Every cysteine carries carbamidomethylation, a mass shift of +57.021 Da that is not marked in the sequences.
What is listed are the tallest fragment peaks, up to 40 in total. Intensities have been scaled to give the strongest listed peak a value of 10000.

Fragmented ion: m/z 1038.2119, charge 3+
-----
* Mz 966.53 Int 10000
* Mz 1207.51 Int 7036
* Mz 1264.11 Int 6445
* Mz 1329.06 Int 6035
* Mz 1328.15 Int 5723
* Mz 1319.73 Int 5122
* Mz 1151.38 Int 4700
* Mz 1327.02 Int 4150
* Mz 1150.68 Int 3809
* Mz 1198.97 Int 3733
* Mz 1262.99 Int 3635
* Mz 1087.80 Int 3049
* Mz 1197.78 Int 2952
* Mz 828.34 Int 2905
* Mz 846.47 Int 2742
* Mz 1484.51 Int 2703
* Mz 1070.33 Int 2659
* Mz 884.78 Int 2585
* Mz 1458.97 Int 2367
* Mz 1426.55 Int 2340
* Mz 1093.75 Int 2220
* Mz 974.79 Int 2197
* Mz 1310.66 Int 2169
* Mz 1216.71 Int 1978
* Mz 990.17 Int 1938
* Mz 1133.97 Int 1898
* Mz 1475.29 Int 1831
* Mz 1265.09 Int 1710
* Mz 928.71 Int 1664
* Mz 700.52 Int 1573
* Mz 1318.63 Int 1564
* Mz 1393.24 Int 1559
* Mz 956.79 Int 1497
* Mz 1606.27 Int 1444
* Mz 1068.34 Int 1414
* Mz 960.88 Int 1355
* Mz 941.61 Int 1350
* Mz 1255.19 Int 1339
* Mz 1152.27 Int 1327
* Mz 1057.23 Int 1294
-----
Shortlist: {"SELKELINNELSHFLEEIKEQEVVDK": "99%"}
Modifications: none
Chemical formula: C137H222N34O48
Precursor error: +5.2 ppm
Cleavages seen: 16 of 25
Observed mass: 3111.614 Da
Residues whose order the peaks leave open: S1-E2, N9-F14, E22-V24, D25-K26
Assigned peaks: 966.53 (y(24) 3+); 1207.51 (y(20) 2+); 1264.11 (y(21) 2+); 1328.15 (y(22) 2+); 1150.68 (y(19) 2+); 1198.97 (b(20) 2+); 1262.99 (b(21) 2+); 1087.80 (y(9)); 828.34 (b(14) 2+); 846.47 (y(7)); 1070.33 (b(18) 2+); 884.78 (b(15) 2+); 1458.97 (y(12)); 1426.55 (b(24) 2+); 1093.75 (y(18) 2+); 974.79 (y(8)); 1216.71 (y(10)); 928.71 (y(23) 3+); 700.52 (b(6)); 956.79 (y(8)-H2O)

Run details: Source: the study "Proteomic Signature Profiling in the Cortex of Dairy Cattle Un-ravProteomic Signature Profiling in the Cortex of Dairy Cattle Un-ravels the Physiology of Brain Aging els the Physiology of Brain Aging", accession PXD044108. Taxon: Bos taurus. The sample: material: brain cortex; health: healthy; treatment: aged (16-24 years). Proteins were digested with trypsin. MS/MS on LTQ Orbitrap, fragmentation by CID. Expect fragment mass errors of up to 0.5 m/z.